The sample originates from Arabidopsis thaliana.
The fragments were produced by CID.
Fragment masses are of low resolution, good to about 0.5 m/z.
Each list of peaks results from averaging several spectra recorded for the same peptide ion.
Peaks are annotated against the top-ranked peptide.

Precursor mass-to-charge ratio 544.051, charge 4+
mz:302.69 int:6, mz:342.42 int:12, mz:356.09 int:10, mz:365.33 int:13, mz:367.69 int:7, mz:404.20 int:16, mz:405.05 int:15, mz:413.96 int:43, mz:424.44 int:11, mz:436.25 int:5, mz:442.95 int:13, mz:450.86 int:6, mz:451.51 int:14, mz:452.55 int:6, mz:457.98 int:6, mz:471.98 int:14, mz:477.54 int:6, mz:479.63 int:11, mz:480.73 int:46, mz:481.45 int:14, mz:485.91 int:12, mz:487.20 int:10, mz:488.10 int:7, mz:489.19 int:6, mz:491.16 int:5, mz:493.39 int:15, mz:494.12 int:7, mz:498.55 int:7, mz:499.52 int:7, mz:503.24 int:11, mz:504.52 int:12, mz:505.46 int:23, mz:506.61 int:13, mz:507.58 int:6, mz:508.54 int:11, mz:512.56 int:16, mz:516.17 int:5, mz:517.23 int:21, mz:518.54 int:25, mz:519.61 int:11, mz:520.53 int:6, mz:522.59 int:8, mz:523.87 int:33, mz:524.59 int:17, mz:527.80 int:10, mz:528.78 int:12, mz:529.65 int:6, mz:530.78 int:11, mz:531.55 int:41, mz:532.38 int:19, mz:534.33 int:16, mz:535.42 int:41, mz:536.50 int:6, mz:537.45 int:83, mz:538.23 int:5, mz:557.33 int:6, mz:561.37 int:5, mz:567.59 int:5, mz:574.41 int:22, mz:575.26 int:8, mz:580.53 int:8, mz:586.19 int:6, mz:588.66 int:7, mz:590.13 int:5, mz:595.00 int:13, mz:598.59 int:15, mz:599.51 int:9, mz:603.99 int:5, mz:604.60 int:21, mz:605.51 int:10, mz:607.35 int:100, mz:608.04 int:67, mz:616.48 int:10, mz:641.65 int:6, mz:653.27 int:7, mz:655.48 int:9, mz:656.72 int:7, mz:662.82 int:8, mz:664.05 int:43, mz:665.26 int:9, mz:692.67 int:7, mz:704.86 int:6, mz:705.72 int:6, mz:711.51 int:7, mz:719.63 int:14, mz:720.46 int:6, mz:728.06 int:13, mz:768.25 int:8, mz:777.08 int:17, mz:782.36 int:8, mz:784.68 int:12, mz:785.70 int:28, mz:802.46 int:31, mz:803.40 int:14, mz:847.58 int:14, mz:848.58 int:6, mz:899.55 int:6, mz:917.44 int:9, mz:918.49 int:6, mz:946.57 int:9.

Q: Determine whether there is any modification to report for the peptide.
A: Yes, specifically an iTRAQ 8-plex tag on the N-terminus and an iTRAQ 8-plex tag on K14.

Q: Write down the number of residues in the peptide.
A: Residue count: 14.

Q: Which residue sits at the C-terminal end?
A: Lysine (K).

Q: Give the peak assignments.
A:
607.35,y8^2
664.05,y9^2
785.70,y11^2
451.51,y1
847.58,b5
595.00,b8^2 or y13^3
728.06,y10^2
452.55,y1 M+1
848.58,b5 M+1

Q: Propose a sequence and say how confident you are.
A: [iTRAQ8plex]-SLVDQLNNNHPDAK[iTRAQ8plex]
Assignment confidence: 0.99
Close rivals: none close

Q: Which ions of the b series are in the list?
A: b5.

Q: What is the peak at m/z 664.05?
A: At m/z 664.05 the ion is y9^2, which denotes the last 9 residues (LNNNHPDAK), charge 2+.